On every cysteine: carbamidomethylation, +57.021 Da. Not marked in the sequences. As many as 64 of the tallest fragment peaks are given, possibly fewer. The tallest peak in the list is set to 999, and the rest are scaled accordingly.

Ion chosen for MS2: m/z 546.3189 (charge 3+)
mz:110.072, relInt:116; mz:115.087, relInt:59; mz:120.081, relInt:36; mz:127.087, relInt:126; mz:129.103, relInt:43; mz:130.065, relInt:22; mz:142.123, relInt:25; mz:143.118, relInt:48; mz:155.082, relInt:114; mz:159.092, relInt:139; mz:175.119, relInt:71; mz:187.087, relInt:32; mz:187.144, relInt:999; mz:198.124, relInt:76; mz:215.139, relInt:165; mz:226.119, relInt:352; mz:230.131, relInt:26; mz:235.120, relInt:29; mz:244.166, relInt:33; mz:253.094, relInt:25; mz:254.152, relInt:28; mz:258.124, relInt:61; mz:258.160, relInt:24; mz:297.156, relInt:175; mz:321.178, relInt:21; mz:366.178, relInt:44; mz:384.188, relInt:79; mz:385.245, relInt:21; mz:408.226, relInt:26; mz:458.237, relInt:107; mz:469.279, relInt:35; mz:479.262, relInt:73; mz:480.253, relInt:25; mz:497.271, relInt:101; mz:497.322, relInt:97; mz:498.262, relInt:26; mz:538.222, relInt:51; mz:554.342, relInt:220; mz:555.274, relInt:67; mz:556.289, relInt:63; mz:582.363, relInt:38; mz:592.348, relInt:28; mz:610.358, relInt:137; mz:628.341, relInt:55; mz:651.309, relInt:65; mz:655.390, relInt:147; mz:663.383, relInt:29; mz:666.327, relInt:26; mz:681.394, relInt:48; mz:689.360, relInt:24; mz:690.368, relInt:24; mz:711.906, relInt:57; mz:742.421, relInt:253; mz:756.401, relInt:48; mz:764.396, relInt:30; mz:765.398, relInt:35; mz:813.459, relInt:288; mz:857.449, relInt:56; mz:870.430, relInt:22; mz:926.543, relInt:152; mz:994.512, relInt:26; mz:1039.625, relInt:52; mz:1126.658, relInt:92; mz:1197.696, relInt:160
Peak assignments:
244.166	y2
497.322	y4
554.342	y5
655.390	y6
742.421	y7
813.459	y8
926.543	y9
1039.625	y10
1126.658	y11
1197.696	y12
663.383	y13(2+)
711.906	y14(2+)
215.139	b2
129.103	y1-H2O
187.144	a2
127.087	int GP-CO
155.082	int GP
198.124	int PQ-CO
226.119	int PQ
297.156	int PQA
384.188	int PQAS
385.245	int ASLL
497.271	int PQASL
610.358	int PQASLL
Likeliest peptide: TLPQASLLASTGPRPK
How sure: firm, 99%
PTMs: none | Elemental formula: C72H125N21O22 | Theoretical neutral mass: 1635.9308 Da | Mass error: +2.5 ppm | Explained intensity: 69% | Species: Homo sapiens | Precursor neutral mass: 1635.935 Da | Order taken from the database: T1-L2, P13-R14, P15-K16

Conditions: The biological material was derived from Homo sapiens. Experimental condition: strain: HEK293T; material: cells; method: Q Exactive, data-dependent MS/MS. Proteins were cut into peptides with trypsin. How were the ions fragmented? By HCD.